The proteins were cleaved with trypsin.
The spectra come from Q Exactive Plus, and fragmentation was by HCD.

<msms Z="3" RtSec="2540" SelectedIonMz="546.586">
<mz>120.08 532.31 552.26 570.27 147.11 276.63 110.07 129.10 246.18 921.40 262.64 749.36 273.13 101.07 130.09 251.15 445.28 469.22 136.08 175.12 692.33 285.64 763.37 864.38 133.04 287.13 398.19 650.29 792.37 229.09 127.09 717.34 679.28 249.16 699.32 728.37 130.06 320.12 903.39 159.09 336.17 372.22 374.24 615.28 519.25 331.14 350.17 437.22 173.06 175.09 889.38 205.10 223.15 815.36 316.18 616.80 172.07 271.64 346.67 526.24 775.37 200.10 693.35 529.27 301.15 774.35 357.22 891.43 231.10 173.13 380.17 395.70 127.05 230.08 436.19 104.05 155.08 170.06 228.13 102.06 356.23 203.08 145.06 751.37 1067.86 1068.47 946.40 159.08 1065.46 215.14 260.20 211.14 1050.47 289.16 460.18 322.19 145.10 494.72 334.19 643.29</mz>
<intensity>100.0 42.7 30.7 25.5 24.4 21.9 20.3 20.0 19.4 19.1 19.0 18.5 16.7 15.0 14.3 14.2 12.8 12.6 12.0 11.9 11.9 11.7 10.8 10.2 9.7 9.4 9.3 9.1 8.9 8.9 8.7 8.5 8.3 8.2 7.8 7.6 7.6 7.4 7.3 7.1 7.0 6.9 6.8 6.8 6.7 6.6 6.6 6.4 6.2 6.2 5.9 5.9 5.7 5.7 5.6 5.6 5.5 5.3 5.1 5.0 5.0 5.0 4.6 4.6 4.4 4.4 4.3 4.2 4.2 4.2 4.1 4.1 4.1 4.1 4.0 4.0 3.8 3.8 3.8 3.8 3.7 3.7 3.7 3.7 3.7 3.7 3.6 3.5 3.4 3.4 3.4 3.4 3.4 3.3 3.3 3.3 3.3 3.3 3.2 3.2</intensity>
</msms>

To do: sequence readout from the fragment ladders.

The precursor ion at m/z 546.586 carries charge 3+, so its neutral mass is 1636.736 Da.

Start at 19.018 (water plus a proton) and follow the y series from the C-terminus:
y1 147.11: +128.09 = K
y2 246.18: +99.07 = V
y3 374.24: +128.06 = Q
y4 445.28: +71.04 = A
y5 532.31: +87.03 = S
y6 692.33: +160.02 = C(+57.02)
y7 749.36: +57.03 = G
y8 864.38: +115.02 = D
y9 921.40: +57.02 = G
y10 1068.47: +147.07 = F
End of the y ladder to MH+: 569.27 = an unresolved gap

b series from the N-terminal end, starting value H+ (1.007):
b2 251.15: +250.14 = a gap (could be H + L/I, in either order)
b3 398.19: +147.04 = M(+15.99)
b4 469.22: +71.03 = A
b5 570.27: +101.05 = T
b6 717.34: +147.07 = F
b7 774.35: +57.01 = G
b8 889.38: +115.03 = D
b9 946.40: +57.02 = G

Partial sequence: [gap 250.14]M(+15.99)ATFGDGC(+57.02)SAQVK.

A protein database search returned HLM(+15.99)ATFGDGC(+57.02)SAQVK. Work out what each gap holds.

HL weighs 250.143, for the gap of 250.14.
Total: 1636.734 Da calculated, 1636.736 Da from the precursor.

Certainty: near certain, 99%
Matched peaks:
- 101.07: imm(Q)
- 104.05: imm(M)
- 110.07: imm(H)
- 120.08: imm(F)
- 129.10: y1-H2O
- 130.09: y1-NH3
- 133.04: imm(C(cam))
- 145.06: int GD-CO
- 147.11: y1
- 159.08: int SA
- 173.06: int GD
- 200.10: int AQ
- 205.10: int FG
- 223.15: a2
- 228.13: int QV
- 230.08: int GDG
- 246.18: y2
- 251.15: b2
- 276.63: b5-H2O(2+)
- 285.64: b5(2+)
- 287.13: int SAQ
- 320.12: int M(+15.99)AT
- 334.19: b3-CH4SO
- 346.67: y6(2+)
- 350.17: b6-H2O(2+)
- 357.22: y3-NH3
- 374.24: y3
- 380.17: b3-H2O
- 398.19: b3
- 436.19: b8-H2O(2+)
- 445.28: y4
- 469.22: b4
- 532.31: y5
- 552.26: b5-H2O
- 570.27: b5
- 692.33: y6
- 699.32: b6-H2O
- 717.34: b6
- 749.36: y7
- 774.35: b7
- 864.38: y8
- 889.38: b8
- 903.39: y9-H2O
- 921.40: y9
- 946.40: b9
- 1050.47: y10-H2O
- 1068.47: y10